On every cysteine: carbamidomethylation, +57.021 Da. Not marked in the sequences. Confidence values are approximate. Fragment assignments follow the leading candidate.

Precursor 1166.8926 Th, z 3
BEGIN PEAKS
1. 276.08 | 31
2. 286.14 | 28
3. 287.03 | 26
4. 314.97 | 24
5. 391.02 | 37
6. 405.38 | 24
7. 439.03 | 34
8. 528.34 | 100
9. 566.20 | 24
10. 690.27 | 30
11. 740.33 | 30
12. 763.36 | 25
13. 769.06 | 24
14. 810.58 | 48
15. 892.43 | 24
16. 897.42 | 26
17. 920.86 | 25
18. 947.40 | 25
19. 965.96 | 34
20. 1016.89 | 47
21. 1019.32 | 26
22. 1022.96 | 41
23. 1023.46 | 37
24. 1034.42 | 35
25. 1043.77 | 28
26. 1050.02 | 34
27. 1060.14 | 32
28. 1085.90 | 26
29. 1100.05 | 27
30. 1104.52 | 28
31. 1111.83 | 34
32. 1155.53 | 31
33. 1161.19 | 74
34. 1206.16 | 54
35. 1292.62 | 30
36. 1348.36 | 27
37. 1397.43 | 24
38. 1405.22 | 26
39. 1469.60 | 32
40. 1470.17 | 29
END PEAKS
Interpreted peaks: {"y6": 740.33, "y24^2": 1405.22, "y25^2 +E": 1469.60, "b3 +GID": 286.14, "b6 +FKE": 690.27, "b13": 1397.43, "b14^2 +K": 763.36, "b17^2 +LEY": 965.96, "b18^2 +N": 1023.46, "b19^2 +Y": 1104.52, "precursor-18^3": 1161.19}
Candidates: {"GIDFKEDGN(+0.98)ILGHKLEYNYNSHNVYIMADK": "50%", "GIDFKEDGNILGHKLEYN(+0.98)YNSHNVYIMADK": "10%", "GIDFKEDGNILGHKLEYNYNSHN(+0.98)VYIMADK": "5%", "something else": "35%"}
Localization is not certain.
Neutral mass: 3497.656 Da

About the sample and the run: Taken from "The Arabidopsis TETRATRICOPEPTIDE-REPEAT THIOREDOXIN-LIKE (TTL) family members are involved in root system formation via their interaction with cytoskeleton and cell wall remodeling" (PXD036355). Origin (species): Arabidopsis thaliana. The sample: material: seedlings (2-week-old); extract: anti-GFP immunoprecipitate. The protease used was trypsin. The data come from Orbitrap Fusion. Fragment masses are of low resolution, good to about 0.5 m/z.